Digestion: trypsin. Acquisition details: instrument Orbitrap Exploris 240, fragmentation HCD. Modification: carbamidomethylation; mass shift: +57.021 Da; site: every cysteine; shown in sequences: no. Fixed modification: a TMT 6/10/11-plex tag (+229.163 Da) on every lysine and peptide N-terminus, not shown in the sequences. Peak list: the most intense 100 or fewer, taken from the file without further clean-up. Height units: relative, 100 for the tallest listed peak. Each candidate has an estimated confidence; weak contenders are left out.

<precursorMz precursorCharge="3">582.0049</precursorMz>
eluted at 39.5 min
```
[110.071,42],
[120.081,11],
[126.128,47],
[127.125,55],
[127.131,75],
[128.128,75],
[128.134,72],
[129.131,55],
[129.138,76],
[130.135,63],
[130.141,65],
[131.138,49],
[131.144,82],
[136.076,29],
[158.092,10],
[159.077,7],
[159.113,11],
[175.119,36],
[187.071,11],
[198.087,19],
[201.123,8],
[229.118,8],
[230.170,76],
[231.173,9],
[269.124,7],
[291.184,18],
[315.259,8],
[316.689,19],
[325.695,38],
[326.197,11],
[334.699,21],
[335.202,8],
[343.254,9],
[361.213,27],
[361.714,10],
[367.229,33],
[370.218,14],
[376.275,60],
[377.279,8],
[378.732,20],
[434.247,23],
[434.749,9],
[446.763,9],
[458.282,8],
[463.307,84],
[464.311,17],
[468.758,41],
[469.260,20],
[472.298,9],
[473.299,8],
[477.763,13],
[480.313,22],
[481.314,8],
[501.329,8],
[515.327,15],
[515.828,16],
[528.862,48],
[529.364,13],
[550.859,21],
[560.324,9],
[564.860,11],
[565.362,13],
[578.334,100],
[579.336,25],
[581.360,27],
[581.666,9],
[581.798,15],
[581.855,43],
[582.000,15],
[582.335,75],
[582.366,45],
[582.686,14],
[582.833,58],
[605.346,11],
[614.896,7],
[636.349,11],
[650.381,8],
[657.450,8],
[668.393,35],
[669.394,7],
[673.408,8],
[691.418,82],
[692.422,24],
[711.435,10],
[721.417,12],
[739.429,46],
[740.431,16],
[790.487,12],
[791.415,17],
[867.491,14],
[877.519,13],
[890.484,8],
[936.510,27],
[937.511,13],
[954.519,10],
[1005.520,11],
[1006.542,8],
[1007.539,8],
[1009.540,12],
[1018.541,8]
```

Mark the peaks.
376.275 y1; 463.307 y2; 578.334 y3; 691.418 y4; 790.487 y5; 877.519 y6; 367.229 b1; 480.313 b2; 291.184 b3^2+; 668.393 b4; 334.699 b4^2+; 739.429 b5; 370.218 b5^2+; 867.491 b6; 434.247 b6^2+; 954.519 b7; 477.763 b7^2+; 560.324 y3-H2O; 673.408 y4-H2O; 650.381 b4-H2O; 325.695 b4-H2O^2+; 721.417 b5-H2O; 361.213 b5-H2O^2+; 936.510 b7-H2O; 468.758 b7-H2O^2+; 711.435 a5; 159.077 int. SA; 201.123 int. LD-CO; 229.118 int. LD; 110.071 immonium H; 230.170 tag ion; 126.128 reporter; 127.125 reporter; 127.131 reporter; 128.128 reporter; 128.134 reporter; 129.131 reporter; 129.138 reporter; 130.135 reporter; 130.141 reporter; 131.138 reporter; 131.144 reporter; 231.173 tag ion isotope; 326.197 b4-H2O^2+ isotope; 335.202 b4^2+ isotope; 361.714 b5-H2O^2+ isotope; 377.279 y1 isotope; 434.749 b6^2+ isotope; 464.311 y2 isotope; 469.260 b7-H2O^2+ isotope; 481.314 b2 isotope; 579.336 y3 isotope; 669.394 b4 isotope; 692.422 y4 isotope; 740.431 b5 isotope; 937.511 b7-H2O isotope

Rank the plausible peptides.
HLTSAQSVLDSK
Probability correct: 0.99
Could also be: none

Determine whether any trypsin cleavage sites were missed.
No missed sites.

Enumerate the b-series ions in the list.
b1, b2, b3, b4, b5, b6 and b7.

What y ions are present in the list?
y1, y2, y3, y4, y5 and y6.